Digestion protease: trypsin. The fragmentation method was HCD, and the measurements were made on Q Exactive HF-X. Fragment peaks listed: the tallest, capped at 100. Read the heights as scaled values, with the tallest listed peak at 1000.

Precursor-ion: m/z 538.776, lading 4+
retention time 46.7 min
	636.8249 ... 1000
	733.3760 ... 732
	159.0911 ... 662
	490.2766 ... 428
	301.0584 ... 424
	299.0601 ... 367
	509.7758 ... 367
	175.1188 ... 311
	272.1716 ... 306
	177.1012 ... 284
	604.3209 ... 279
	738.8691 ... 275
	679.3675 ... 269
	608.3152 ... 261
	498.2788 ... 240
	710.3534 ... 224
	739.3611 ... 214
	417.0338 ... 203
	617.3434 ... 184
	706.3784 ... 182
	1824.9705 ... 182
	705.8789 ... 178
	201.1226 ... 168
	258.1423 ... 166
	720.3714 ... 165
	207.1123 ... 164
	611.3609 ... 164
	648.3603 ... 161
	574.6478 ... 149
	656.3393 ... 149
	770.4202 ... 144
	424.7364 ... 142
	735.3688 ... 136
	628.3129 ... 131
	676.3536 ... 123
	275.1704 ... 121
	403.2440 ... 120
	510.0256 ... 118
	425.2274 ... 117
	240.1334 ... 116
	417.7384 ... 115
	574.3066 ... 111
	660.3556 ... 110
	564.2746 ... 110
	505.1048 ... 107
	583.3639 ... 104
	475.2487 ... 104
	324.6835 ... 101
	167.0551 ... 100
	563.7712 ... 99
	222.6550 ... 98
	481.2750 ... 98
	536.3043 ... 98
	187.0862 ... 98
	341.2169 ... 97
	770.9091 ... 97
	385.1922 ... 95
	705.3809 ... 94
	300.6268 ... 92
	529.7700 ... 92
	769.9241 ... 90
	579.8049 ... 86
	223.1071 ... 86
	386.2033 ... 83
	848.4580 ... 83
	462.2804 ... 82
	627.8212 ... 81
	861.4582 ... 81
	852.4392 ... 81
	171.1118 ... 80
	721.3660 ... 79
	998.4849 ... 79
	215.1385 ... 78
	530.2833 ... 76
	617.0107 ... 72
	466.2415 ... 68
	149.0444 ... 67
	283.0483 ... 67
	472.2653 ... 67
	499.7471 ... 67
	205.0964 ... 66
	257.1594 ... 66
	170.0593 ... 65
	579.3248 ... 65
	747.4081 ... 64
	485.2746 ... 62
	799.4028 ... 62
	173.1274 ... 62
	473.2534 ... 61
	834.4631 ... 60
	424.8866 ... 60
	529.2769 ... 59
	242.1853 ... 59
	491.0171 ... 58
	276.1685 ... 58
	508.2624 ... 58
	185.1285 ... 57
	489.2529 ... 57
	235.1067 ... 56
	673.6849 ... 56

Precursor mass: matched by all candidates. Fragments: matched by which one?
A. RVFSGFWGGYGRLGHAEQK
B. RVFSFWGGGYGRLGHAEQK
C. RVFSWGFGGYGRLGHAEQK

RVFSWGFGGYGRLGHAEQK, listed as C.

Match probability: 99%
Labelled peaks: y2 (275.1704), y4 (475.2487), y9++ (498.2788), y10++ (579.8049), y11++ (608.3152), y12++ (636.8249), y12+++ (424.8866), y13++ (710.3534), y14++ (738.8691), y18++ (998.4849), y18++++ (499.7471), b3 (403.2440), b4 (490.2766), b5 (676.3536), b6 (733.3760), y2-H2O (257.1594), y2-NH3 (258.1423), y3-H2O (386.2033), y12-H2O++ (627.8212), y12-NH3++ (628.3129), b4-H2O (472.2653), b4-NH3 (473.2534), a4 (462.2804), a5 (648.3603), a6 (705.3809), imm W (159.0911)